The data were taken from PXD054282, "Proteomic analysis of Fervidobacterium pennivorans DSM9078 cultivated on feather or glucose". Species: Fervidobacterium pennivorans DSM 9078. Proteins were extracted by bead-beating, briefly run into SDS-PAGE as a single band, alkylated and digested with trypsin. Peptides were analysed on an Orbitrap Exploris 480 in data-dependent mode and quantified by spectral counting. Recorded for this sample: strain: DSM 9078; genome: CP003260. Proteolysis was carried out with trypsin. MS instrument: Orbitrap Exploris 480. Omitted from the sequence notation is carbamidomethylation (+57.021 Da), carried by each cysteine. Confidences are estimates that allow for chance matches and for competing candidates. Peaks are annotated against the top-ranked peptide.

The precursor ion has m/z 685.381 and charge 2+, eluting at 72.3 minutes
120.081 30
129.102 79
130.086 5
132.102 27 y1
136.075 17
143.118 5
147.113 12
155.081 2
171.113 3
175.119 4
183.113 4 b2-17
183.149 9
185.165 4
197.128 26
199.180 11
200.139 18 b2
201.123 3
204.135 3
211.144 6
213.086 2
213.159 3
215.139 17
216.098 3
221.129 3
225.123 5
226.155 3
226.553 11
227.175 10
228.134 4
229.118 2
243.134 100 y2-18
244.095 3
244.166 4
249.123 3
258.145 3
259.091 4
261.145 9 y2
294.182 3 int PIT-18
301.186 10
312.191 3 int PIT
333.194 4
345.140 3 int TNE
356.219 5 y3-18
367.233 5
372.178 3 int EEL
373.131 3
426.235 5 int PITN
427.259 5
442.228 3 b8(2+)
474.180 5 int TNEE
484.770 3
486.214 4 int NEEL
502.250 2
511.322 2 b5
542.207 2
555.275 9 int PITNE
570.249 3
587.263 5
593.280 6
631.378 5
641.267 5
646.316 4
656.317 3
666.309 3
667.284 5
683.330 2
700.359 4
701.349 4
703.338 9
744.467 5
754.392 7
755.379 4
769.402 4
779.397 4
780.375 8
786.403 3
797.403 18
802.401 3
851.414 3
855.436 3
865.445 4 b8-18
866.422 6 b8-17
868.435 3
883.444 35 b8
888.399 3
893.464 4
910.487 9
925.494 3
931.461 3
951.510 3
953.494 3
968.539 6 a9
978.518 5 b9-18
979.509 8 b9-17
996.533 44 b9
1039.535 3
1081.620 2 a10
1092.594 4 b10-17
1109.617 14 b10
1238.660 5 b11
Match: AKPITNEELLEL 98%
Mods: none
Formula: C61H104N14O21
Bond coverage: 6 of 11
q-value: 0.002
Species: Fervidobacterium pennivorans
Stretches of unproven order: A1-K2, P3-T5, N6-E8